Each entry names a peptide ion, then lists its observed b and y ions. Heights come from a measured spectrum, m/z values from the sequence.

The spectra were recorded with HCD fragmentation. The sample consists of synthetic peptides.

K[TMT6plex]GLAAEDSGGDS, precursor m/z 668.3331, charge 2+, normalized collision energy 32
106.050 70 y1
221.077 210 y2
278.098 50 y3
335.120 160 y4
400.247 90 b6 2+
415.287 150 b2
422.152 240 y5
457.761 160 b7 2+
501.277 110 b8 2+
528.371 529 b3
529.788 80 b9 2+
537.179 110 y6
558.298 50 b10 2+
599.408 979 b4
615.812 110 b11 2+
666.221 50 y7
670.445 869 b5
737.258 50 y8
799.488 999 b6
914.514 809 b7
1001.547 250 b8
1058.568 100 b9
1115.589 90 b10

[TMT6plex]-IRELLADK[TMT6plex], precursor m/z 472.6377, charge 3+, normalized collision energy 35
246.155 20 y2 2+
250.181 190 b2 2+
281.674 40 y3 2+
314.703 330 b3 2+
338.216 30 y4 2+
343.254 100 b1
371.245 200 b4 2+
376.276 819 y1
427.787 210 b5 2+
463.305 220 b6 2+
491.303 699 y2
499.355 20 b2
520.819 999 b7 2+
537.329 40 y7 2+
562.340 989 y3
628.398 30 b3
675.424 220 y4
741.482 20 b4
788.508 90 y5
854.566 30 b5
917.551 30 y6
925.603 20 b6
1040.630 50 b7

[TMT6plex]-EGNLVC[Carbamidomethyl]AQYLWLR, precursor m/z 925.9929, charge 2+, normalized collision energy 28
175.119 999 y1
288.203 200 y2
359.213 829 b1
416.234 190 b2
474.282 280 y3
530.277 440 b3
587.366 90 y4
643.361 549 b4
742.430 879 b5
750.430 200 y5
878.488 120 y6
902.460 290 b6
949.525 190 y7
973.497 190 b7
1101.556 250 b8
1109.556 490 y8
1208.625 280 y9
1264.619 130 b9
1321.708 120 y10
1377.703 310 b10
1563.783 60 b11